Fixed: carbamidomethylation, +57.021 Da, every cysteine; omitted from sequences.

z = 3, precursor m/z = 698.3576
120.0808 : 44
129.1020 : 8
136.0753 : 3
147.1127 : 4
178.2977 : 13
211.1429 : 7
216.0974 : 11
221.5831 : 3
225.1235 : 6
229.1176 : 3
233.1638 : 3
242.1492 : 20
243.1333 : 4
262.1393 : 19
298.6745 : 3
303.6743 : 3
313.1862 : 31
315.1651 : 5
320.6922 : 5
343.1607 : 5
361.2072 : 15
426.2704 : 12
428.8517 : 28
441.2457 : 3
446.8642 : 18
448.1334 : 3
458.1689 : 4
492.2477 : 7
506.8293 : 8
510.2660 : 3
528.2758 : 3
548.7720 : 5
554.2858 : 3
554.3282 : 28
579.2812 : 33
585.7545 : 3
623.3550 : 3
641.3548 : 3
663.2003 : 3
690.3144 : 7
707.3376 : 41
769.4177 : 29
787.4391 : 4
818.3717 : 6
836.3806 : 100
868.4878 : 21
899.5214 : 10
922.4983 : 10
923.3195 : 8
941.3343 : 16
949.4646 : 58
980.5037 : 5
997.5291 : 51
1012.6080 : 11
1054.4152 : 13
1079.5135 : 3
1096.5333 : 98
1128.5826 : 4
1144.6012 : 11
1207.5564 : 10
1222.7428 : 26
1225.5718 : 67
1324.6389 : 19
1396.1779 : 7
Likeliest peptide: LQALQSQVEFLEQSMVDK (0.99)
Monoisotopic mass: 2092.0511 Da | Mass error: -0.0 ppm | Bonds covered: 16 of 17 | Source protein: Unconventional myosin-XVIIIa (MYO18A, Q92614) | Protein's organism: Homo sapiens | Precursor neutral mass: 2092.051 Da | Stretches of unproven order: L1-Q2
Matched peaks: {"imm. F": 120.0808, "y1-18": 129.1020, "y1": 147.1127, "QS internal": 216.0974, "b2-17": 225.1235, "VE internal": 229.1176, "b2": 242.1492, "LE internal": 243.1333, "y2": 262.1393, "b3": 313.1862, "SQV internal": 315.1651, "y3": 361.2072, "b4": 426.2704, "QALQ internal": 441.2457, "y4": 492.2477, "y9^2": 548.7720, "b5": 554.3282, "y5": 579.2812, "b6-18": 623.3550, "b6": 641.3548, "y6-17": 690.3144, "y6": 707.3376, "b7": 769.4177, "y7-18": 818.3717, "y7": 836.3806, "b8": 868.4878, "y8": 949.4646, "b9-17": 980.5037, "b9": 997.5291, "y9-17": 1079.5135, "y9": 1096.5333, "b10": 1144.6012, "y10-18": 1207.5564, "y10": 1225.5718, "y11": 1324.6389}

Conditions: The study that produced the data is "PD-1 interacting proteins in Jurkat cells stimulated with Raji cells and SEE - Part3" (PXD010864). The sample comes from Homo sapiens. Sample details: strain: Jurkat T cells with Raji B cells; material: cell lysate; extract: Strep-Tactin affinity purification of PD-1 complexes. The proteins underwent trypsin digestion. Spectrometer: Orbitrap Fusion Lumos. The software merged each recognised isotope cluster into one peak at charge 1.